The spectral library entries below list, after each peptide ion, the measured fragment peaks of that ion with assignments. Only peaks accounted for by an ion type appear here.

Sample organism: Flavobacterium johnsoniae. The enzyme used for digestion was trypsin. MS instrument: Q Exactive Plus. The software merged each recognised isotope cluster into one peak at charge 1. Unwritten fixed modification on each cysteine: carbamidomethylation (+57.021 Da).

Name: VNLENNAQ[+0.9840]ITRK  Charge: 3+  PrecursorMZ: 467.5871
102.055 19 Imm-E
129.102 100 y1-H2O
130.086 29 y1-NH3
147.113 52 y1
186.124 16 a2
197.092 17 b2-NH3
214.118 39 b2
357.174 8 int NLE
404.259 14 y3
517.345 30 y4
585.802 7 y10-NH3^2+
594.325 15 y10^2+
646.390 48 y5
717.423 30 y6
831.461 10 y7
945.508 39 y8
1056.539 21 y9-H2O
1074.552 27 y9
1284.654 41 y11-NH3
Assignment confidence: 0.99

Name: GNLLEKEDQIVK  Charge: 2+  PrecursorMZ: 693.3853
129.102 57 y1-H2O
130.087 24 y1-NH3
144.077 12 a2
147.113 61 y1
155.045 5 b2-NH3
172.072 53 b2
215.140 14 int LE-CO
228.172 7 y2-H2O
243.132 7 int LE
244.093 10 int DQ
246.181 38 y2
257.160 62 a3
285.155 100 b3
398.240 6 b4
486.220 6 int EDQI
487.325 11 y4
510.253 4 b5-NH3
551.318 12 y9^2+
602.352 14 y5
684.880 6 p-NH3^2+
731.396 16 y6
784.419 7 b7
859.484 46 y7
970.519 14 y8-H2O
988.530 58 y8
1027.511 37 b9
1101.613 33 y9
1140.594 11 b10
1214.699 21 y10
1239.676 5 b11
Assignment confidence: 0.99

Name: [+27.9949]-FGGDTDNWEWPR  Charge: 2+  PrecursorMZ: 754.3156
120.081 44 Imm-F
159.092 9 Imm-W
175.120 20 y1
176.071 9 b1
230.077 14 int GGD
233.092 38 b2
255.144 6 y2-NH3
272.172 100 y2
290.113 11 b3
387.132 14 b4-H2O
405.142 6 b4
458.250 63 y3
506.184 7 b5
587.292 28 y4
717.245 8 b7-H2O
773.364 20 y5
887.414 21 y6
921.334 11 b8
1002.442 44 y7
1033.349 6 b9-NH3
1103.485 24 y8
1218.511 9 y9
Assignment confidence: 0.85